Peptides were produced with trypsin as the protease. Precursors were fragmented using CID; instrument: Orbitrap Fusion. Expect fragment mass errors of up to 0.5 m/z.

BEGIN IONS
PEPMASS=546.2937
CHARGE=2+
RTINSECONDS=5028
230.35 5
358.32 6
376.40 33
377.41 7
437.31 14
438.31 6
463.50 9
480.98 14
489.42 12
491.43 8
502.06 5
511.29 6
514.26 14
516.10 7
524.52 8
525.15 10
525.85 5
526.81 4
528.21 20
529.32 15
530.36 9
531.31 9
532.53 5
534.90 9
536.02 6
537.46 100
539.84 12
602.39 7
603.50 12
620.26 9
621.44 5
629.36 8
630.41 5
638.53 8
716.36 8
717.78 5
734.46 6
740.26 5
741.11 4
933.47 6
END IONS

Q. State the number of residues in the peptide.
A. It contains 7 residues.

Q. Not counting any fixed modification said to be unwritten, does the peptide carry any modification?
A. Yes, a TMT 6/10/11-plex tag on K7.

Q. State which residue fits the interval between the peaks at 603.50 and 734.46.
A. The interval measures 130.96 and matches methionine (M), residue mass 131.04.

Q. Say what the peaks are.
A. y1 (376.40), y2 (489.42), y3 (603.50), y4 (734.46), y6(2+) (480.98), b6 (716.36), precursor-18(2+) (537.46), y1 iso1 (377.41)

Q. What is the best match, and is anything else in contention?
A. MPEMNIK[TMT6plex] (confidence 98%)

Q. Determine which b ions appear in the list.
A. b6.

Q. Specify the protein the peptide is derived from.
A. AHNAK nucleoprotein (Ahnak, E9Q616), residues 935 to 941.